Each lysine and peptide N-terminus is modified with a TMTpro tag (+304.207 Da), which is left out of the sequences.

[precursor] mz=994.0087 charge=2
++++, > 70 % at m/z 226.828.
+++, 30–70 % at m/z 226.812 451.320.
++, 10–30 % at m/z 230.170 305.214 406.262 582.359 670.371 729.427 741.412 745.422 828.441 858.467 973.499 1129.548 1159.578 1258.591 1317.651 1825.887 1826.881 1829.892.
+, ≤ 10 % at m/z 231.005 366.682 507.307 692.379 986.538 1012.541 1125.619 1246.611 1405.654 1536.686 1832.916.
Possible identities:
  TTYASWDEFMK [99%]
Calculated monoisotopic mass: 1986.0054 Da
Share of listed intensity explained: 51%
Bond coverage: 10 of 10
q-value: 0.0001
Organism: Bdellovibrio bacteriovorus
Matched peaks: y1 451.320 | y2 582.359 | y3 729.427 | y4 858.467 | y5 973.499 | y6 1159.578 | y7 1246.611 | y8 1317.651 | b1 406.262 | b2 507.307 | b3 670.371 | b4 741.412 | b5 828.441 | b7 1129.548 | b8 1258.591 | b9 1405.654 | b10 1536.686 | intact tag 305.214

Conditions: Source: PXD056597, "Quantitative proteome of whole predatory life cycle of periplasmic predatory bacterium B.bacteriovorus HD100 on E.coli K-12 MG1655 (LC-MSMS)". Taxonomy: Bdellovibrio bacteriovorus HD100. Experimental condition: strain: HD100 and K-12 MG1655; material: cell pellet; genotype: wild type; medium: Ca/HEPES buffer. The digesting enzyme was trypsin. Tandem mass spectra were obtained on Orbitrap Fusion Lumos.